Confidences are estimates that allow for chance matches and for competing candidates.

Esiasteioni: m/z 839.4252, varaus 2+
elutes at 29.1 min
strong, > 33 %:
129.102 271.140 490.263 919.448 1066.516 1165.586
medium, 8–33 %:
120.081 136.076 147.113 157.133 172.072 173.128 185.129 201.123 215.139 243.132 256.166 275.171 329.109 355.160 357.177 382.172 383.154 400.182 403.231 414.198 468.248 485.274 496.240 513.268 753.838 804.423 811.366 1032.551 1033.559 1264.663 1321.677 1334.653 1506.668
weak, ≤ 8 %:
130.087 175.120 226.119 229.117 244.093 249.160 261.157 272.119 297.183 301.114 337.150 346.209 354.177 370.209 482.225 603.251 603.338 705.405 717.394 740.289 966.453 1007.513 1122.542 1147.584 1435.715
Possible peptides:
- LENGVVFDSNISGAGAK (almost certain, 99%)
Modified residues: none | Molecular formula: C72H116N20O26 | Monoisotopic mass: 1676.8370 Da | Error: -0.7 ppm | Bond coverage: 13 of 16 | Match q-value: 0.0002 | Source protein: peptidylprolyl isomerase (pdam_00016246, A0A3M6UGR4) | Residues: 158-174 | Observed mass: 1676.836 Da | Order not fixed by the main ion series: L1-E2, N10-I11, G15-A16
Assigned peaks: {"immonium F": 120.081, "y1-H2O": 129.102, "y1-NH3": 130.087, "y1": 147.113, "internal NG": 172.072, "y2-NH3": 201.123, "a2": 215.139, "b2": 243.132, "internal EN": 244.093, "internal GVV": 256.166, "internal NGV": 271.140, "y3": 275.171, "internal ENG": 301.114, "y4": 346.209, "b3": 357.177, "internal NGVV": 370.209, "internal ENGV": 400.182, "y5": 403.231, "b4": 414.198, "a5": 485.274, "y6": 490.263, "b5-NH3": 496.240, "b5": 513.268, "y8": 717.394, "y9": 804.423, "y10": 919.448, "y11": 1066.516, "y12-H2O": 1147.584, "y12": 1165.586, "y13": 1264.663, "y14": 1321.677, "y15": 1435.715}

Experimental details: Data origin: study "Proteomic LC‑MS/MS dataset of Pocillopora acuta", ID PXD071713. Taxonomy: Pocillopora acuta. Recorded for this sample: material: whole larvae (pool of 10); time: stage 4 settler. Digestion enzyme: trypsin. Tandem mass spectra were obtained on Q Exactive HF by means of HCD fragmentation.